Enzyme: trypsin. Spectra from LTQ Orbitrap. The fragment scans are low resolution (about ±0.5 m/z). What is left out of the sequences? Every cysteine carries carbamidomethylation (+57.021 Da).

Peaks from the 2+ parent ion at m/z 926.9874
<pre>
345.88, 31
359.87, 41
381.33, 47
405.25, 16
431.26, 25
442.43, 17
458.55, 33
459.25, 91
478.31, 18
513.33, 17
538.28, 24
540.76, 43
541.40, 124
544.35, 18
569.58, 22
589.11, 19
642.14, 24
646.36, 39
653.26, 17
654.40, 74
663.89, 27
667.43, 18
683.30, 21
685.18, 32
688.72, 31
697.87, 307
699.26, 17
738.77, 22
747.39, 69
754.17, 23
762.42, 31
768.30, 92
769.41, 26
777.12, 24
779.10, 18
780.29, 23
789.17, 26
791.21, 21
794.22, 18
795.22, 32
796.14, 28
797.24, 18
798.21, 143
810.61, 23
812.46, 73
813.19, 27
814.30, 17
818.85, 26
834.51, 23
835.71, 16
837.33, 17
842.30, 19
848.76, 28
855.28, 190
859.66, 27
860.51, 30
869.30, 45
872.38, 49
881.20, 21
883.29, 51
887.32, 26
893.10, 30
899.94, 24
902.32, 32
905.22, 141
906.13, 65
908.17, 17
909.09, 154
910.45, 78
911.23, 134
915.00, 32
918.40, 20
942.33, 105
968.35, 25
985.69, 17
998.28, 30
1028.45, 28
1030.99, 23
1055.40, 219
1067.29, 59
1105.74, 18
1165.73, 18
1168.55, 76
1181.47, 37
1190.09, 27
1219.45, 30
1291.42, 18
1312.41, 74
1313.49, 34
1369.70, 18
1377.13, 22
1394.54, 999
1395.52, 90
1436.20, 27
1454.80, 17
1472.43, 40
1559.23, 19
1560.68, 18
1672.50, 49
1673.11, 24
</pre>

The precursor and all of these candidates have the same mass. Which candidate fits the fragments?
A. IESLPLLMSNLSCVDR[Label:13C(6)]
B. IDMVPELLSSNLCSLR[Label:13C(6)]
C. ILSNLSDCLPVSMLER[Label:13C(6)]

Choice B, IDMVPELLSSNLCSLR[Label:13C(6)].

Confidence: 0.99
Assignments:
  1394.54 y12
  697.87 y12++
  1055.40 y9
  855.28 y7
  798.21 b7
  911.23 b8
  541.40 y4
  942.33 y8
  768.30 y6
  459.25 b4
  1395.52 y12 iso1
  1168.55 y10
  1312.41 b12
  654.40 y5
  747.39 y13++
  1067.29 b10-H2O
  359.87 b3
  1472.43 b13
  1181.47 b11-H2O
  1313.49 b12 iso1
  685.18 b6
  998.28 b9
  769.41 y6 iso1
  538.28 b5-H2O
  780.29 b7-H2O